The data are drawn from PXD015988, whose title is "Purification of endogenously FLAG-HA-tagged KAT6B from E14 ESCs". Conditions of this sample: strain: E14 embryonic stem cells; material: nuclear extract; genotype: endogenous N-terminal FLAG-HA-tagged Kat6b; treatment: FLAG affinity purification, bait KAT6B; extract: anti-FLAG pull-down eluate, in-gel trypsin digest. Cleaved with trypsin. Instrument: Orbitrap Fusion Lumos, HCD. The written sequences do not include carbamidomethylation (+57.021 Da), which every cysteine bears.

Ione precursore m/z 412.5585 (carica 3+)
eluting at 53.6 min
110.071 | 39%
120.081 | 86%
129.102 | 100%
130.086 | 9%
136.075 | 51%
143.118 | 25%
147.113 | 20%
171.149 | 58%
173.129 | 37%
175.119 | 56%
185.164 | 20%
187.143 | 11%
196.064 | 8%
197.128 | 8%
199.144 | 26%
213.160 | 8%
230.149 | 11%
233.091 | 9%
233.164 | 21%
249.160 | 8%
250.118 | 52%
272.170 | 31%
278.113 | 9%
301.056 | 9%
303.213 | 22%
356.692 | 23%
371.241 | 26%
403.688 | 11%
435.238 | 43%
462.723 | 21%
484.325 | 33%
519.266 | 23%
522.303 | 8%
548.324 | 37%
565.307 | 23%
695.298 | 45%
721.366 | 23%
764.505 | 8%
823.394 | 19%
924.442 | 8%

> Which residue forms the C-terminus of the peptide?
It is arginine (R).

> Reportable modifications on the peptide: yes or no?
No modifications to list.

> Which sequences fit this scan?
1. VVLTKEEFDR, 99%

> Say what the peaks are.
175.12 = y1, 695.30 = y5, 823.39 = y6, 924.44 = y7, 462.72 = y7^2, 519.27 = y8^2, 199.14 = b2, 403.69 = y6-NH3^2, 171.15 = a2, 120.08 = imm F

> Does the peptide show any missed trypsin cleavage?
1 left uncut: after K5.